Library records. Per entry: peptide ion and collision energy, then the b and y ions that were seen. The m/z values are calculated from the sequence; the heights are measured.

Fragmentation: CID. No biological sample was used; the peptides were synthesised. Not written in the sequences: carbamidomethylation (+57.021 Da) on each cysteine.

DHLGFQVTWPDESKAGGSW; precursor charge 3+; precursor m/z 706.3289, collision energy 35
205.097[1] "y1"
253.093[2] "b2"
292.129[2] "y2"
366.177[1] "b3"
399.201[3] "b7^2"
406.172[2] "y4"
449.725[9] "b8^2"
477.209[4] "y5"
517.233[81] "y10^2"
542.764[36] "b9^2"
570.267[3] "b5"
591.291[8] "b10^2"
605.304[8] "y6"
610.273[25] "y11^2"
648.804[5] "b11^2"
660.796[6] "y12^2"
692.336[17] "y7"
698.326[7] "b6"
756.841[4] "b13^2"
774.360[2] "y14^2"
797.394[15] "b7"
821.379[14] "y8"
847.894[2] "y15^2"
856.407[10] "b15^2"
876.405[1] "y16^2"
884.918[10] "b16^2"
898.442[28] "b8"
913.429[8] "b17^2"
932.947[1] "y17^2"
936.406[10] "y9"
956.945[23] "b18^2"
1001.476[1] "y18^2"
1033.458[100] "y10"
1084.521[37] "b9"
1219.538[4] "y11"
1320.585[1] "y12"

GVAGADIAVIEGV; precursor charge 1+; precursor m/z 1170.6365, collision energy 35
471.220[3] "b6"
516.303[2] "y5"
584.304[8] "b7"
587.340[4] "y6"
655.341[22] "b8"
700.424[1] "y7"
754.409[65] "b9"
815.451[2] "y8"
867.493[80] "b10"
943.509[8] "y10"
996.536[100] "b11"
1014.547[9] "y11"
1053.557[61] "b12"
1113.615[2] "y12"

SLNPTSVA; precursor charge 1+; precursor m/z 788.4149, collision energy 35
474.256[35] "y5"
513.267[3] "b5"
588.299[14] "y6"
600.299[18] "b6"
699.367[100] "b7"

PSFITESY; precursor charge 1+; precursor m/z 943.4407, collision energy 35
332.160[13] "b3"
398.156[1] "y3"
445.245[29] "b4"
499.203[4] "y4"
546.292[21] "b5"
612.288[8] "y5"
675.335[100] "b6"
759.356[8] "y6"
762.367[62] "b7"

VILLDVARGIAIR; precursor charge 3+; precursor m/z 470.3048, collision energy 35
213.160[15] "b2"
326.244[4] "b3"
359.240[1] "y3"
378.746[1] "y7^2"
428.280[2] "y8^2"
439.328[1] "b4"
440.784[3] "b8^2"
485.793[9] "y9^2"
525.837[1] "b10^2"
529.346[2] "y5"
542.335[13] "y10^2"
598.877[100] "y11^2"
655.419[5] "y12^2"

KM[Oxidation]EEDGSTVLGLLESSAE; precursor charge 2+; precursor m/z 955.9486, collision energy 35
306.130[1] "y3"
393.162[11] "y4"
405.180[2] "b3"
522.204[14] "y5"
534.223[5] "b4"
553.755[2] "b10^2"
635.288[38] "y6"
638.808[5] "b12^2"
649.250[12] "b5"
695.350[7] "b13^2"
706.271[4] "b6"
748.372[7] "y7"
759.871[13] "b14^2"
793.303[14] "b7"
803.387[12] "b15^2"
805.394[44] "y8"
846.903[9] "b16^2"
882.422[18] "b17^2"
894.351[17] "b8"
918.478[76] "y9"
993.419[76] "b9"
1017.546[12] "y10"
1106.503[100] "b10"
1118.594[7] "y11"
1163.525[15] "b11"
1205.626[2] "y12"
1262.647[9] "y13"
1276.609[90] "b12"
1377.674[4] "y14"
1389.693[48] "b13"
1506.717[2] "y15"
1518.736[31] "b14"
1605.768[6] "b15"
1635.760[2] "y16"